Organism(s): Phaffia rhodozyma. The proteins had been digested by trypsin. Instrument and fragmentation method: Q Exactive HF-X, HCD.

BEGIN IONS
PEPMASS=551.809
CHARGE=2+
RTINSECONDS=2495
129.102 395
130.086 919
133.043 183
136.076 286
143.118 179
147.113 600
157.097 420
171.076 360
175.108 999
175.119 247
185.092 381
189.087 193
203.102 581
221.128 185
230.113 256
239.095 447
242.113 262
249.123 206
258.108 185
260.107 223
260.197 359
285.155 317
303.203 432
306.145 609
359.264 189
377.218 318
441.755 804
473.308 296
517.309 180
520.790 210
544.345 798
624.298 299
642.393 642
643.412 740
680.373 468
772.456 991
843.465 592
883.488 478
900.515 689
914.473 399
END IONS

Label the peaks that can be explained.
175.108 (a2), 772.456 (y7), 130.086 (y1-NH3), 441.755 (y8-H2O^2), 544.345 (y5), 643.412 (y6), 900.515 (y8), 147.113 (y1), 203.102 (b2), 883.488 (y8-NH3), 129.102 (y1-H2O), 185.092 (b2-H2O), 260.197 (y2), 285.155 (int VAN), 473.308 (y4), 230.113 (int TQ), 359.264 (y3), 258.108 (int QE)

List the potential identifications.
TTQEVANVLK (firm, 99%)

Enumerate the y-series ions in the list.
y1, y2, y3, y4, y5, y6, y7 and y8.

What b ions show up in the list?
b2.